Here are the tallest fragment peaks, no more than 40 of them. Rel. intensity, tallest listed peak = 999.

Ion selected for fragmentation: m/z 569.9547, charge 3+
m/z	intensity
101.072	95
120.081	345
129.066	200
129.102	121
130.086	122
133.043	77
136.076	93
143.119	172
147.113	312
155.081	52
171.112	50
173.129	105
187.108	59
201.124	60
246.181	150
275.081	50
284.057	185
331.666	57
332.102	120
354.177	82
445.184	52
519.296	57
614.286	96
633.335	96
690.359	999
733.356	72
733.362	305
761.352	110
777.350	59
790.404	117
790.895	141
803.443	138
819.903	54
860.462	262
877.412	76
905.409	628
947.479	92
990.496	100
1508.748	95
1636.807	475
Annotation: 101.072 (a2+); 120.081 (Imm-F); 129.066 (b2+); 129.102 (y1-H2O+); 130.086 (y1-NH3+); 133.043 (Imm-C(cam)); 143.119 (GL-CO internal); 147.113 (y1+); 171.112 (GL internal); 246.181 (y2+); 275.081 (NC[+57.0215] internal); 332.102 (GNC[+57.0215] internal); 445.184 (LGNC[+57.0215] internal); 519.296 (y4+); 614.286 (b6+); 633.335 (y5+); 690.359 (y6+); 733.362 (a7+); 761.352 (b7+); 790.404 (y14++); 803.443 (y7+); 860.462 (y8+); 877.412 (a9+); 905.409 (b9+); 1508.748 (y13+); 1636.807 (y15+)
Leading candidate: AGAEREFSGLGNC[+57.0215]LVK (99%)
Elemental formula: C72H118N22O24S
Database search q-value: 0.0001
Species: Danio rerio
Observed mass: 1706.842 Da

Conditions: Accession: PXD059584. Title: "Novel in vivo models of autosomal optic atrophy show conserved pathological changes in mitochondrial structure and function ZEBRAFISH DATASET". This sample is of Danio rerio origin. The sample: material: larval heads. The enzyme used for digestion was trypsin. Instrument for these spectra: Q Exactive. Multiply charged fragments may be listed at their singly charged m/z, since the data were charge-deconvoluted.